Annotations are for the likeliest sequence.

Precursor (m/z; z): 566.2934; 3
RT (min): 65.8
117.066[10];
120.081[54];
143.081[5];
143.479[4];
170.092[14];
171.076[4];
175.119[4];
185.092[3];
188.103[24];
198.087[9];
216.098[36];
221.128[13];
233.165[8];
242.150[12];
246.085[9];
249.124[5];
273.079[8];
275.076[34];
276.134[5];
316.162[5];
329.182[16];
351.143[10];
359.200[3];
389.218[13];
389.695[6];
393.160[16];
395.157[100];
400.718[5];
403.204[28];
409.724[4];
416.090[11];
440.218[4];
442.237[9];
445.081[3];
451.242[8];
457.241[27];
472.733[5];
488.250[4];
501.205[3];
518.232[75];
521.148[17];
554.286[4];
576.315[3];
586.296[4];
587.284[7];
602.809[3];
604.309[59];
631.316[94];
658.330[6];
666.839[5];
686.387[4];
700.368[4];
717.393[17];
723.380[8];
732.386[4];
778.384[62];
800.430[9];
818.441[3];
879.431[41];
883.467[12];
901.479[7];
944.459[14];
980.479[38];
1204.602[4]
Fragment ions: a1 at 117.066, Imm-F at 120.081, y1 at 175.119, a2 at 188.103, b2-H2O at 198.087, b2 at 216.098, internal TF-CO at 221.128, internal IQ at 242.150, internal TF at 249.124, internal QF at 276.134, y5(2+) at 316.162, b3 at 329.182, internal IQF at 389.218, y6(2+) at 389.695, y3 at 403.204, y7(2+) at 440.218, b4 at 457.241, y4-NH3 at 501.205, y4 at 518.232, a5 at 576.315, b5-H2O at 586.296, b5-NH3 at 587.284, b5 at 604.309, y5 at 631.316, b6-NH3 at 700.368, b6 at 717.393, y12-H2O(2+) at 732.386, y6 at 778.384, b7-H2O at 800.430, b7 at 818.441, y7 at 879.431, b8-H2O at 901.479, y8 at 980.479
Rank 1: [Carbamidomethyl]-SAIQFLTTFLDNNR [moderate, 70%]
Neutral mass: 1695.858 Da

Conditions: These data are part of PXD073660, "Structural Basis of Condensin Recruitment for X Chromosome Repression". Organism: Caenorhabditis elegans. Sample conditions: treatment: BS3 cross-linking; dose: 0.5 mM BS3; extract: in-gel trypsin digest of cross-linked bands. The proteins were cleaved with trypsin. The instrument in this experiment was Orbitrap Ascend.